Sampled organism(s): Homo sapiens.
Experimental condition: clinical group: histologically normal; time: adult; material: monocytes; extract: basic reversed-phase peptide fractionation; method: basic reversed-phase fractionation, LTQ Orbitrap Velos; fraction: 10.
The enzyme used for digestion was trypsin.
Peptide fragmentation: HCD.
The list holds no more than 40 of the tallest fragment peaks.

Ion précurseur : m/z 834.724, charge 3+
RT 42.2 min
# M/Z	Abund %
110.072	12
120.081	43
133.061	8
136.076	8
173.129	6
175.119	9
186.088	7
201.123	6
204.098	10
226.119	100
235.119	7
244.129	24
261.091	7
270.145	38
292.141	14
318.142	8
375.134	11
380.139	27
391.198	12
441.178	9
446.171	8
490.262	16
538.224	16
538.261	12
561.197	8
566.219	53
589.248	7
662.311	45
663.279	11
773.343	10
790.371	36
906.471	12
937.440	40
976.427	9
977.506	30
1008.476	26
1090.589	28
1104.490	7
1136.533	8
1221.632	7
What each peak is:
175.119 y1
490.262 y4
662.311 y6
790.371 y7
937.440 y8
1008.476 y9
1136.533 y10
244.129 b2
391.198 b3
773.343 y7-NH3
226.119 b2-H2O
186.088 int. QG
235.119 int. HP
292.141 int. PGH
110.072 H immonium
120.081 F immonium
136.076 Y immonium
Ranking:
1) (carb)-SLFPGHPHSAYEQAFQGDESVR (fairly high, 90%)
Modifications: carbamylation on the N-terminus; Monoisotopic mass: 2501.1360 Da; Share of listed intensity explained: 55%; Cleavages seen: 9 of 21; Protein match: Prolow-density lipoprotein receptor-related protein 1 (LRP1, Q07954); Protein positions: 3880-3901; Order not fixed by the main ion series: S1-L2, P4-E12, G17-D18, E19-V21